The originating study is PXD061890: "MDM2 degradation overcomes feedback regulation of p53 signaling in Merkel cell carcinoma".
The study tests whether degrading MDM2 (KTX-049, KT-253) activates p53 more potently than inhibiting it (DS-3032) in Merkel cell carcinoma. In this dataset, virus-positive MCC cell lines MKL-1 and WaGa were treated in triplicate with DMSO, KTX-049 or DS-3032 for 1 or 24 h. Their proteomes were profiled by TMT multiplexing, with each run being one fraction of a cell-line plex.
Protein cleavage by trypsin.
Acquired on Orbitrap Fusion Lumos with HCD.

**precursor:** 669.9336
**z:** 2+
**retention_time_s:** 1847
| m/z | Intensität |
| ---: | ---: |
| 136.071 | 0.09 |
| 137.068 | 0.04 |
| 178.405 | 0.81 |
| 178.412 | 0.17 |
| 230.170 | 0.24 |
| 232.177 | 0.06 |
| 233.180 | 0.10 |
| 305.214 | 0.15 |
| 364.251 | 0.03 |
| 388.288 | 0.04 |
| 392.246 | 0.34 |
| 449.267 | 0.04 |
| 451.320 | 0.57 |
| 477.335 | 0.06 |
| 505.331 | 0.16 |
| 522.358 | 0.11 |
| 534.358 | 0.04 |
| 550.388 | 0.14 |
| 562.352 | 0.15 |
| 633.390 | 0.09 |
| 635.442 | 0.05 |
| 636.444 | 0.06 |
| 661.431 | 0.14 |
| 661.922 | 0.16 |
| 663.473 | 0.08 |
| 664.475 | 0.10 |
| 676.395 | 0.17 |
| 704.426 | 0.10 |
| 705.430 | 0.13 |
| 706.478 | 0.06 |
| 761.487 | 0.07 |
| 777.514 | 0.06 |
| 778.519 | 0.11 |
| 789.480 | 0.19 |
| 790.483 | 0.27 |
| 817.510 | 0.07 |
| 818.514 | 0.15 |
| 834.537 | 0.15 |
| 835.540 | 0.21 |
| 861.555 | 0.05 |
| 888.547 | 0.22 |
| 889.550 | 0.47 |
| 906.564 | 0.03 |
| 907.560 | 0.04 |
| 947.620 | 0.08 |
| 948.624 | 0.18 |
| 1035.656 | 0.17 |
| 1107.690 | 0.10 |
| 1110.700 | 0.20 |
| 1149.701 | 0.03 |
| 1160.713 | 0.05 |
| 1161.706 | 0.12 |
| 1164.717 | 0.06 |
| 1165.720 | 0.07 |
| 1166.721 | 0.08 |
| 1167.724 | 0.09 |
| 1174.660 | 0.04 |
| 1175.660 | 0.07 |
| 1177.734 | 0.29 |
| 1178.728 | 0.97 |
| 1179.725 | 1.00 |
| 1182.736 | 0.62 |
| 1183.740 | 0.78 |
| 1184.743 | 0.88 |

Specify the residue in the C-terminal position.
Residue: lysine (K).

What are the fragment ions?
y1	451.32
y2	550.39
y3	663.47
y4	777.51
y5	834.54
y6	947.62
b1	392.25
b2	505.33
b3	562.35
b4	676.40
b5	789.48
b6	888.55
y5-NH3	817.51
a1	364.25
a2	477.34
a3	534.36
a5	761.49
cleaved tag	305.21

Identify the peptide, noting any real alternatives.
1) [TMTpro]-SIGNLVK[TMTpro] - 0.85
2) [TMTpro]-SLGNIVK[TMTpro] - 0.10
The sequence fits with Ile and with Leu.

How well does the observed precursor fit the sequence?
The error is -0.1 ppm, given a calculated m/z of 669.9337.

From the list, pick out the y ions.
y1, y2, y3, y4, y5 and y6.